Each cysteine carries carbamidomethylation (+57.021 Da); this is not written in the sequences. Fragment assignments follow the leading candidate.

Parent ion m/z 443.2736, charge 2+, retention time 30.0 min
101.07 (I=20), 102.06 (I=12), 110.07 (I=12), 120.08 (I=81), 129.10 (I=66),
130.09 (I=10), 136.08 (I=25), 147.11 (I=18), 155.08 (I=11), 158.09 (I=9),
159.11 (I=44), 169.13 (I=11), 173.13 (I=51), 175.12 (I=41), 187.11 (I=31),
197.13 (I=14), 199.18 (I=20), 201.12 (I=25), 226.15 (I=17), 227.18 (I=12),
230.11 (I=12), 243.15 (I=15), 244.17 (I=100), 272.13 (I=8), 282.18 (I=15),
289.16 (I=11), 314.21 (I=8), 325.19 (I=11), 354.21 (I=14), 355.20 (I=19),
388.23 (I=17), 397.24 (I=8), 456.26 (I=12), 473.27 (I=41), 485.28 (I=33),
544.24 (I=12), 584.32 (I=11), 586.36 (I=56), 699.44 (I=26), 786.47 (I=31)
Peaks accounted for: y1 147.11 | y2 244.17 | y4 473.27 | y5 586.36 | y6 699.44 | y7 786.47 | b2 187.11 | y1-18 129.10 | y1-17 130.09 | y2-18 226.15 | y3-18 354.21 | y3-17 355.20 | b3-18 282.18 | a2 159.11 | internal-SIL 314.21 | immonium Q 101.07
Candidates, best first: {"VSILTQPK": 0.99}
PTMs: none; Monoisotopic mass: 884.5331 Da; Mass error: -0.5 ppm; Precursor neutral mass: 884.533 Da; Order taken from the database: T5-Q6

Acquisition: The biological material was derived from Arabidopsis thaliana. Proteolysis: trypsin. Instrument: Q Exactive HF-X; fragmentation: HCD.